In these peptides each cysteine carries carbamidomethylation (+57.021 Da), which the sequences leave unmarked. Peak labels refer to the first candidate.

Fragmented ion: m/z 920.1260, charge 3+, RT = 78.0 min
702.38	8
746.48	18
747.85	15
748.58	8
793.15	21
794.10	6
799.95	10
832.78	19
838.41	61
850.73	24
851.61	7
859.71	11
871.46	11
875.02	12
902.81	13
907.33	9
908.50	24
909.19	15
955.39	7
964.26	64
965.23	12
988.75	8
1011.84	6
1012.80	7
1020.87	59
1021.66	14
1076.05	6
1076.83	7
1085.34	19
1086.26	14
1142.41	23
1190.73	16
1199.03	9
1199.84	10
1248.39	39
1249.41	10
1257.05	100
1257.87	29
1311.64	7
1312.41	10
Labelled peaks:
746.48 → y(8)+
859.71 → y(9)+ +L
988.75 → y(10)+ +E
1190.73 → y(12)+ +SD
793.15 → y(16)++
850.73 → y(17)++ +D
907.33 → y(18)++ +I
964.26 → y(19)++ +N
1020.87 → y(20)++ +I
1085.34 → y(21)++ +E
1142.41 → y(22)++ +N
799.95 → y(23)+++ +N
1257.05 → y(24)++ +D
838.41 → y(24)+++
871.46 → y(25)+++ +V
1311.64 → b(11)+
1011.84 → y(20)-H2O++
1076.05 → y(21)-H2O++
702.38 → b(6)-NH3+
Best candidate: FVDNNEINIDHTGVSDELGGQGVGK[+8.0142]K[+8.0142]
Probability correct: 99%
Alternatives: none
Mods: a heavy SILAC label on K25 and a heavy SILAC label on K26
Chemical formula: C104[13C]12H184N30[15N]4O43
Calculated mass: 2757.3540 Da
Precursor error: +0.8 ppm
Protein match: Acetyltransferase, GNAT family protein (NWMN_2419, A0A0H3KAG0)
Organism: Staphylococcus aureus
Residues whose order the peaks leave open: T12-V14, S15-D16, G19-K26

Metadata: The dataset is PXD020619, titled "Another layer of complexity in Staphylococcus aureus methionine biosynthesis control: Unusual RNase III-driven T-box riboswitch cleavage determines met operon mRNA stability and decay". The sample was obtained from Staphylococcus aureus subsp. aureus str. Newman. Digestion enzyme: trypsin. Method used for fragmentation: CID. Fragment tolerance: 0.5 m/z.